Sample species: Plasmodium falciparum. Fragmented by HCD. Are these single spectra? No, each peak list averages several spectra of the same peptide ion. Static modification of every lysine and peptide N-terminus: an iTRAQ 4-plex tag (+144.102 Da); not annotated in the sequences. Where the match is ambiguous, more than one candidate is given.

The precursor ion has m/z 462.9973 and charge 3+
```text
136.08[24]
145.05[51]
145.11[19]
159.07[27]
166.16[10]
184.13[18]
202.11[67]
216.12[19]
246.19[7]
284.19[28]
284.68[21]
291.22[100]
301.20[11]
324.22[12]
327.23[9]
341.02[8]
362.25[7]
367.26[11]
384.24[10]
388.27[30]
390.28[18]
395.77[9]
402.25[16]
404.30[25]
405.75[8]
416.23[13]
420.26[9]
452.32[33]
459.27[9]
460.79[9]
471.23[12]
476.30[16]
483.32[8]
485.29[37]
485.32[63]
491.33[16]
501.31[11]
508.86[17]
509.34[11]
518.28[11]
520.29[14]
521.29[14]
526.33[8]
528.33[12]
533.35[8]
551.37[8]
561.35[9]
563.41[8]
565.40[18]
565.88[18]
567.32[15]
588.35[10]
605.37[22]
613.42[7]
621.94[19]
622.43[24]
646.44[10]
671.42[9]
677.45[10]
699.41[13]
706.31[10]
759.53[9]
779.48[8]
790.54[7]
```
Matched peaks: 291.22 is y1 | 452.32 is y5 2+ | 145.11 is whole tag | 565.40 is y7 2+ | 508.86 is y6 2+ | 677.45 is y3 | 395.77 is y4 2+ | 563.41 is y2 | 790.54 is y4
Peptide call: LLILINKK (confidence 99%)
Formula: C58[13C]9H123N14[15N]3O13 | Calculated mass: 1385.9699 Da | Matched intensity: 20%